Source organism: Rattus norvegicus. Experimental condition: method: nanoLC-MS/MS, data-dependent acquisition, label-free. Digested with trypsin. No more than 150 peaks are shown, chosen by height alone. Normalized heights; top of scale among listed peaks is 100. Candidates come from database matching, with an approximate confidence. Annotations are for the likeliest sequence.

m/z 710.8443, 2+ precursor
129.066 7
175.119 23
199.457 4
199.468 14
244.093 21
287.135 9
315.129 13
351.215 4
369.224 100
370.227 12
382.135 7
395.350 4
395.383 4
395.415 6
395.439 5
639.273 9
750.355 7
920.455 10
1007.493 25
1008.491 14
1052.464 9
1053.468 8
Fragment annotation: b2 (129.066) | y1 (175.119) | b3 (244.093) | a4 (287.135) | b4 (315.129) | y3-H2O (351.215) | y3 (369.224) | y3+i (370.227) | int HED (382.135) | y6 (750.355) | y8 (920.455) | y9 (1007.493) | y9+i (1008.491) | b11 (1052.464) | b11+i (1053.468)
Candidate: GADAVSGLHEDPPR (prob. 99%)
PTMs: none
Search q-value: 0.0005
Protein match: Beta-glucuronidase (Gusb, P06760)
Protein's organism: Rattus norvegicus
Observed mass: 1419.674 Da
Specificity: one end was not made by the enzyme